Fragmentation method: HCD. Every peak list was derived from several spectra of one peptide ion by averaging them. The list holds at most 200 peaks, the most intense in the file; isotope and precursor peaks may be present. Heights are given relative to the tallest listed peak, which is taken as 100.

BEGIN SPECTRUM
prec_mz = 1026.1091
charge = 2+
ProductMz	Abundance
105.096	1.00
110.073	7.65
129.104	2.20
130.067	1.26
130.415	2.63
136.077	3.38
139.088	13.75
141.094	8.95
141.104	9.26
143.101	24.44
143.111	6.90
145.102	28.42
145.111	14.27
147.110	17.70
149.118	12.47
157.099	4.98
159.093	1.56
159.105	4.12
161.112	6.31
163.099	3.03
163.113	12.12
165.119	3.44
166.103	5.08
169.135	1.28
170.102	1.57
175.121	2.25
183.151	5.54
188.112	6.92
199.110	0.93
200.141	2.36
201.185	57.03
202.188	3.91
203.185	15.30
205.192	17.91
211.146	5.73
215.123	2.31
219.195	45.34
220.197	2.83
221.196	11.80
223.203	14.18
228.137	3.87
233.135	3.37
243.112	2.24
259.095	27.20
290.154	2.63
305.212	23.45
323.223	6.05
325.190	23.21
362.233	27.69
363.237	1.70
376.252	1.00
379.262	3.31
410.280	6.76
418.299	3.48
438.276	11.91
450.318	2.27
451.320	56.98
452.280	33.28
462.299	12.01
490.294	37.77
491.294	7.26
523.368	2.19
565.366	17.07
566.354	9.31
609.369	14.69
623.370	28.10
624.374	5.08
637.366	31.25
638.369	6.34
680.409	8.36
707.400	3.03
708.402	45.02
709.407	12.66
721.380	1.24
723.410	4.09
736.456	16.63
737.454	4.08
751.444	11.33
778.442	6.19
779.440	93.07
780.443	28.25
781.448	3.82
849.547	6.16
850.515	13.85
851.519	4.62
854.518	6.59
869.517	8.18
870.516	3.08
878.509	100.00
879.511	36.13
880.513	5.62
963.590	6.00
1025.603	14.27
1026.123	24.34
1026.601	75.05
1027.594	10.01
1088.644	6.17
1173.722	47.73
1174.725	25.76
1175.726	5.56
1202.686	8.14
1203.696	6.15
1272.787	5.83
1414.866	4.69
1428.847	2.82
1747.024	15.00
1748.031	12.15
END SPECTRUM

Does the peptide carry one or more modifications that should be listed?
Yes, it has an iTRAQ 8-plex tag on the N-terminus and an iTRAQ 8-plex tag on K14.

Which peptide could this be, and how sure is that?
1) [iTRAQ8plex]-GQFAAVPLNILGDK[iTRAQ8plex] (confidence 99%)

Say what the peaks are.
183.151 internal-PL-CO, 200.141 internal-LN-CO, 211.146 internal-PL, 228.137 internal-LN, 290.154 internal-FAA, 305.212 cleaved tag, 325.190 internal-PLN, 362.233 b1+, 363.237 b1+ isotope, 438.276 internal-PLNI, 451.320 y1+, 462.299 a2+, 490.294 b2+, 491.294 b2+ isotope, 566.354 y2+, 609.369 a3+, 623.370 y3+, 624.374 y3+ isotope, 637.366 b3+, 638.369 b3+ isotope, 680.409 a4+, 708.402 b4+, 709.407 b4+ isotope, 736.456 y4+, 737.454 y4+ isotope, 751.444 a5+, 779.440 b5+, 780.443 b5+ isotope, 781.448 b5+ 2nd isotope, 849.547 y5+, 850.515 a6+, 851.519 a6+ isotope, 878.509 b6+, 879.511 b6+ isotope, 880.513 b6+ 2nd isotope, 963.590 y6+, 1026.123 precursor++, 1088.644 b8+, 1173.722 y8+, 1174.725 y8+ isotope, 1175.726 y8+ 2nd isotope, 1202.686 b9+, 1203.696 b9+ isotope, 1272.787 y9+, 1414.866 y11+, 1428.847 b11+

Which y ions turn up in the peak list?
y1, y2, y3, y4, y5, y6, y8, y9 and y11.

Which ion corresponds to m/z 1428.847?
m/z 1428.847 is assigned as b11+, that is, the first 11 residues (GQFAAVPLNIL), charge 1+.

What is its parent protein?
Phosphoserine aminotransferase (serC, P23721), residues 78 to 91.